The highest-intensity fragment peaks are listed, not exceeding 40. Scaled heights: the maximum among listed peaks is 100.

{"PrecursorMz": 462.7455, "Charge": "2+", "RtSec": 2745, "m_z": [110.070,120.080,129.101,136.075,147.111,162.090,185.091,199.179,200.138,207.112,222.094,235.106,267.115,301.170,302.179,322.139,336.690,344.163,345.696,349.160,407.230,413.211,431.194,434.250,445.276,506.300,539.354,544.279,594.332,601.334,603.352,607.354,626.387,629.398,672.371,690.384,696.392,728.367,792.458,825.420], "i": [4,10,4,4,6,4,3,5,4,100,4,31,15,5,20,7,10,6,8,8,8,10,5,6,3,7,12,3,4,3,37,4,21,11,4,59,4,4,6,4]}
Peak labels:
- y1, 147.111
- y3, 407.230
- y4, 506.300
- y5, 603.352
- y5^2, 302.179
- y6, 690.384
- y6^2, 345.696
- b2, 235.106
- b3, 322.139
- y1-18, 129.101
- y5-64, 539.354
- y6-64, 626.387
- y6-18, 672.371
- y6-18^2, 336.690
- a2, 207.112
- SP internal, 185.091
- PVM[Oxidation] internal, 344.163
- SPVM[Oxidation] internal, 431.194
- imm. F, 120.080
ID: SFSPVM[Oxidation]IK
Estimated confidence: high, 99%
Formula: C42H69N9O12S
Intensity explained: 76%

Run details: Species in the dataset: Yarrowia lipolytica and Rhodotorula toruloides. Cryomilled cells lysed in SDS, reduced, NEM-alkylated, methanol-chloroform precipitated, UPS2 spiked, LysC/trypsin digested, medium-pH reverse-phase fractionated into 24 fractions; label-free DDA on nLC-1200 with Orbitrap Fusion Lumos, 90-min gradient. Conditions of this sample: strain: IFO0880; material: cells; method: label-free data-dependent acquisition, Orbitrap Fusion Lumos. Protease for the digest: trypsin. How were the ions fragmented? By HCD.